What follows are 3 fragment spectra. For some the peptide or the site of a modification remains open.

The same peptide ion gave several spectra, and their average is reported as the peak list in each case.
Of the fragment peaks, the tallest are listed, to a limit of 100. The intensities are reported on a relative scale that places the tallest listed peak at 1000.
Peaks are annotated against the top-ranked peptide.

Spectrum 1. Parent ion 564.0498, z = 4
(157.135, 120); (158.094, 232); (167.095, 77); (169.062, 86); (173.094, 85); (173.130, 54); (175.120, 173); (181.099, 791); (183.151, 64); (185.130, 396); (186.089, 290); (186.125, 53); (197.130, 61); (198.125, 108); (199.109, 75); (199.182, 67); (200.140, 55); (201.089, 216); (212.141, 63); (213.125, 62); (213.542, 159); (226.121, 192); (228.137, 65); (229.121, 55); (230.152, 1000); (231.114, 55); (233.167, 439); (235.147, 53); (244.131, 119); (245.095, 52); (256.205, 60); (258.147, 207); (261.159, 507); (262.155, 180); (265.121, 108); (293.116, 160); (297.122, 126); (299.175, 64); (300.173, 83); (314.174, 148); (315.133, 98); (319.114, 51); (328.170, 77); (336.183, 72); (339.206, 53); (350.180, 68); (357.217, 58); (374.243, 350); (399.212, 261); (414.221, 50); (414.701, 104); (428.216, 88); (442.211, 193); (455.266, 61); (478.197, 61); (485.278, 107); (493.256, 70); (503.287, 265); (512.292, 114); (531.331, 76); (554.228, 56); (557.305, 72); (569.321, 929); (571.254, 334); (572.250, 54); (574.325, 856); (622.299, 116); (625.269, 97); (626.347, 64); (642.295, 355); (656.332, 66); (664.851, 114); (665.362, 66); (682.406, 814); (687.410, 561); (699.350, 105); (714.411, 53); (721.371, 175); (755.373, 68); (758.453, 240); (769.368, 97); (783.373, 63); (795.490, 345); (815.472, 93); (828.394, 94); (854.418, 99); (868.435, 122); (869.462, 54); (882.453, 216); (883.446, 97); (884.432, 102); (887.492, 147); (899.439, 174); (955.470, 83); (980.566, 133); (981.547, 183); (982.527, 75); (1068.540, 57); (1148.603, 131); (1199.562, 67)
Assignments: 175.120 [y1+ +R]; 262.155 [y2+ +S]; 399.212 [y3+ +H]; 512.292 [y4+ +I]; 569.321 [y5+ +G]; 682.406 [y6+ +I]; 228.137 [y6+++]; 795.490 [y7+ +I]; 980.566 [y9+ +GQ]; 261.159 [b2+ +LF]; 374.243 [b3+ +L]; 882.453 [b8+]; 981.547 [b9+ +V]; 158.094 [y1-NH3+]; 665.362 [y6-NH3+]; 233.167 [a2+]; 297.122 [int EGQ-H2O]; 299.175 [int GQI]; 315.133 [int EGQ]; 428.216 [int EGQI]; 478.197 [int YEGQ]; 883.446 [b8+ isotope]
Proposed sequence: LFLGH(cam)GAEVYEGQIIGIHSR
Match confidence: low
Not ruled out: (cam)-LFLGHGAEVYEGQIIGIHSR (very low); LFLGHGAE(cam)VYEGQIIGIHSR (very low)

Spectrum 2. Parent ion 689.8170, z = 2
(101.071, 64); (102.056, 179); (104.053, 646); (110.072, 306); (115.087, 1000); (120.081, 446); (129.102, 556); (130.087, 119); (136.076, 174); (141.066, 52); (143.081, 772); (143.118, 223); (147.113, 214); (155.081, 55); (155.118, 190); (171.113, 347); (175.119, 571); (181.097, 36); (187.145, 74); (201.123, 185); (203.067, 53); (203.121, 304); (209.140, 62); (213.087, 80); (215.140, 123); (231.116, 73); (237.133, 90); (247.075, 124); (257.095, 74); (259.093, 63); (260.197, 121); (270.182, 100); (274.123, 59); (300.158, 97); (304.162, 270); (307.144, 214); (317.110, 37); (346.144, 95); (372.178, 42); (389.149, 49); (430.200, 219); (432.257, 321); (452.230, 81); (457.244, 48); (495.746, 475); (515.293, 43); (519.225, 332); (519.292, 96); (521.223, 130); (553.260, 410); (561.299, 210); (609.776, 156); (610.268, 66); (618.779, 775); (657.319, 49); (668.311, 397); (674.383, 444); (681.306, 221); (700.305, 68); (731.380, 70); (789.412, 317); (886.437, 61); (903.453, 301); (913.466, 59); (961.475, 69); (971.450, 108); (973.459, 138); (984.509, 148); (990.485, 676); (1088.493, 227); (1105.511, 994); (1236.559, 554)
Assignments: 175.119 [y1+ +R]; 304.162 [y2+ +E]; 432.257 [y3+ +K]; 561.299 [y4+ +E]; 674.383 [y5+ +L]; 789.412 [y6+ +D]; 903.453 [y7+ +N]; 452.230 [y7++]; 990.485 [y8+ +S]; 495.746 [y8++]; 1105.511 [y9+ +D]; 553.260 [y9++]; 1236.559 [y10+ +M]; 618.779 [y10++]; 143.081 [b1+ +(carb)-V]; 274.123 [b2+ +M]; 389.149 [b3+ +D]; 973.459 [y8-NH3+]; 1088.493 [y9-NH3+]; 609.776 [y10-H2O++]; 610.268 [y10-NH3++]; 115.087 [a1+]; 681.306 [precursor-NH3++]; 203.067 [int DS]; 247.075 [int MD]; 317.110 [int DSN]; 430.200 [int SNDL]; 102.056 [imm E]; 104.053 [imm M]
Proposed sequence: (carb)-VMDSNDLEKER
Match confidence: very high
Not ruled out: n/a

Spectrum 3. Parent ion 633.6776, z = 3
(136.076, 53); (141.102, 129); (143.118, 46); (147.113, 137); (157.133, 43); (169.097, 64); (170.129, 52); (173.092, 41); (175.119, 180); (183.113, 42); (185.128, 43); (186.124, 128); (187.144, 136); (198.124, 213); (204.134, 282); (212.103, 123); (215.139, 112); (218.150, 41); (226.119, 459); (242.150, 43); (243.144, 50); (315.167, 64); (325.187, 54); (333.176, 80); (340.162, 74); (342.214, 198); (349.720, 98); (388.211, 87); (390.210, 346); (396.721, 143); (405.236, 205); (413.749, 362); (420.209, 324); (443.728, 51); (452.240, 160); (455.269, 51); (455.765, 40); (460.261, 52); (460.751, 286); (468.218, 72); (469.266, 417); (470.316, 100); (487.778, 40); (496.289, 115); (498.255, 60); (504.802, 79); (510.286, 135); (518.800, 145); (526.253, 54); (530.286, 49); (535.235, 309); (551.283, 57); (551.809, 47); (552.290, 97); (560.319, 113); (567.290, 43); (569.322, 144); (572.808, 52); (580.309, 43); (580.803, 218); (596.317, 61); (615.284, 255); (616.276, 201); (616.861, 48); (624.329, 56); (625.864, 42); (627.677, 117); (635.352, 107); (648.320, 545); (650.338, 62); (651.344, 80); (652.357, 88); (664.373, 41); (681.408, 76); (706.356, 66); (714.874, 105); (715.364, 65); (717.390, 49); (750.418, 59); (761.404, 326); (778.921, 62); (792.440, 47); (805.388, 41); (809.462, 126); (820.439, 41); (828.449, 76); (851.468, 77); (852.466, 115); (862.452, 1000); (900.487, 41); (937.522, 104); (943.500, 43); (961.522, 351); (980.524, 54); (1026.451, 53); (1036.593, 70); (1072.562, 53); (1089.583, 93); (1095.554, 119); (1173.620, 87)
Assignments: 147.113 [y1+ +K]; 204.134 [y2+ +G]; 333.176 [y3+ +E]; 420.209 [y4+ +S]; 535.235 [y5+ +D]; 648.320 [y6+ +I]; 761.404 [y7+ +I]; 862.452 [y8+ +T]; 961.522 [y9+ +V]; 1089.583 [y10+ +Q]; 714.874 [y13++ +PNQ]; 778.921 [y14++ +K]; 828.449 [y15++ +V]; 186.124 [y2-H2O+]; 315.167 [y3-H2O+]; 1072.562 [y10-NH3+]; 706.356 [y13-NH3++]; 226.119 [b2-H2O+]; 325.187 [b3-H2O+]; 664.373 [b6-H2O+]; 792.440 [b7-H2O+]; 396.721 [b7-H2O++]; 460.751 [b8-H2O++]; 510.286 [b9-H2O++]; 627.677 [precursor-H2O+++]; 187.144 [int TI-CO]; 212.103 [int PN]; 215.139 [int TI]; 340.162 [int PNQ]; 468.218 [int PNQQ]; 567.290 [int PNQQV]
Proposed sequence: GK(cm)VKPNQQVTIIDSEGK
Match confidence: very high
Not ruled out: n/a

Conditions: The origin of the sample is Escherichia coli. Fragmentation | HCD.